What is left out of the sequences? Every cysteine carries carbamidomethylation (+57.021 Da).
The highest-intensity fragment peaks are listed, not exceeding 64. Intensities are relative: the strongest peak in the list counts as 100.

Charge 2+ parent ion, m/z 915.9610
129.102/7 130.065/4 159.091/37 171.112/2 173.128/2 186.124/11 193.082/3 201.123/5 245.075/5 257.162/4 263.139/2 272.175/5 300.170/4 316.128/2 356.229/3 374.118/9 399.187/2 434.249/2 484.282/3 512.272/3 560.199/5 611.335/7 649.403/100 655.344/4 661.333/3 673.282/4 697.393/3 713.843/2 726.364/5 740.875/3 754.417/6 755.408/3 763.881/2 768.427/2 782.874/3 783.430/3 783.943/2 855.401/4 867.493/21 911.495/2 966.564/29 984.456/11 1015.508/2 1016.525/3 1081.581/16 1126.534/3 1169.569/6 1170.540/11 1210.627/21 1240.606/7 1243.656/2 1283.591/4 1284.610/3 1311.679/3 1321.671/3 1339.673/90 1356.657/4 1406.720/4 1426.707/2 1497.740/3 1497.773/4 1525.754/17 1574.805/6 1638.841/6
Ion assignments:
mz,ion
1339.673,b13
159.091,immonium W
966.564,b10
1210.627,b12
867.493,b9
1525.754,b14
1081.581,b11
186.124,internal-GK
374.118,internal-DEE
754.417,b8
1638.841,b15
560.199,internal-DEEW
272.175,internal-WL-CO
201.123,internal-LS
245.075,internal-DE
300.170,internal-WL
257.162,internal-AGK
512.272,internal-PATEL
356.229,b4
193.082,y2
661.333,b13-H2O(2+)
1311.679,a13
1321.671,b13-H2O
399.187,internal-PATE
434.249,b9(2+)
316.128,internal-EW
173.128,internal-LS-CO
171.112,b2
Ranked matches: {"VAGKPATELVDEEWLSS": 0.99}
PTMs: none | Bond coverage: 10 of 16 | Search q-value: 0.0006 | Cleavage: one end was not made by the enzyme | Order not fixed by the main ion series: V1-A2, G3-K4, P5-E8

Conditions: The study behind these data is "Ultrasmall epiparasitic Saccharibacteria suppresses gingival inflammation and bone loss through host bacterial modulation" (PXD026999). The sample was obtained from Schaalia odontolytica. Conditions of this sample: material: cell wall; medium: brain heart infusion (BHI) broth; time: 24 h growth; extract: mutanolysin-released cell wall proteins. Proteolytic enzyme: trypsin. The mass spectrometer was Orbitrap Fusion.